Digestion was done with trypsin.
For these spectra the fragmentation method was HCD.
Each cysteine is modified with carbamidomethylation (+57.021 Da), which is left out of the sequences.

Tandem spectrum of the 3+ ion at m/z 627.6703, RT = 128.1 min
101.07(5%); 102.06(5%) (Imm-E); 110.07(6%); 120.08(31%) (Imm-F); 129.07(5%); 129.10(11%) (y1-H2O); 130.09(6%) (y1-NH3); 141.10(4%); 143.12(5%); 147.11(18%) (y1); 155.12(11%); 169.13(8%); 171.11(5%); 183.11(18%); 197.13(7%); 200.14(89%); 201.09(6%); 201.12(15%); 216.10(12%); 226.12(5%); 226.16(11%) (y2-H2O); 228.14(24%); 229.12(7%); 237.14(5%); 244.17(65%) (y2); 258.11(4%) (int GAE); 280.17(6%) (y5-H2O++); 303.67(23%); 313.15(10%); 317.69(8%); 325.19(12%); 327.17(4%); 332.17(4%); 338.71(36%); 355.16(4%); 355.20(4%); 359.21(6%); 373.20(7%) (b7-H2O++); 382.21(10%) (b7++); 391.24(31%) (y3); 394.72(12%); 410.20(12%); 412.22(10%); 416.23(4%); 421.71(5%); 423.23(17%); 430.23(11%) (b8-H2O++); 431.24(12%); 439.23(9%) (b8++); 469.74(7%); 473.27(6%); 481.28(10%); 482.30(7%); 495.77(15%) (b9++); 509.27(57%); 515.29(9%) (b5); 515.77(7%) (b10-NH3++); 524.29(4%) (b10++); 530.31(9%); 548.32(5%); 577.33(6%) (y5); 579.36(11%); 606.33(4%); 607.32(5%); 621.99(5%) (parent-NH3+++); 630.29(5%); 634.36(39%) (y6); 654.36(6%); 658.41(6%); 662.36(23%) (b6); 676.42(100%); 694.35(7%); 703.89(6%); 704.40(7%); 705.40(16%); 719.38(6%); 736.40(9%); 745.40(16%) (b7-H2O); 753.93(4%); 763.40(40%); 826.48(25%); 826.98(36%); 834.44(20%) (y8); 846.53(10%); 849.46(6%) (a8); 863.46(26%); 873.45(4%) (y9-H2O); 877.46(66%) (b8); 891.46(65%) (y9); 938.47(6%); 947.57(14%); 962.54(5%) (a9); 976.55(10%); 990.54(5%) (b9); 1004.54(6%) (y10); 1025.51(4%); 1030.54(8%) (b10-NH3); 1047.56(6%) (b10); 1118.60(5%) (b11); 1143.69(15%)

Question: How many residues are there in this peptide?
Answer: The peptide is 18 residues long.

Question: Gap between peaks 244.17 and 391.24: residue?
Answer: A residue mass of 147.07, that of phenylalanine (F), matches the observed gap of 147.07.

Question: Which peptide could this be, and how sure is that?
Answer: LRSTGFTNLGAEGSVFPK [very strong, 99%]

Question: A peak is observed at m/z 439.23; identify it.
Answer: The peak at m/z 439.23 is assigned to b8++, which represents the first 8 residues (LRSTGFTN), charge 2+.

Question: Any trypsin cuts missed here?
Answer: It contains 1, located after R2.

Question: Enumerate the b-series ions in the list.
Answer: b5, b6, b7, b8, b9, b10 and b11.

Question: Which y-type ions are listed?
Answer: y1, y2, y3, y5, y6, y8, y9 and y10.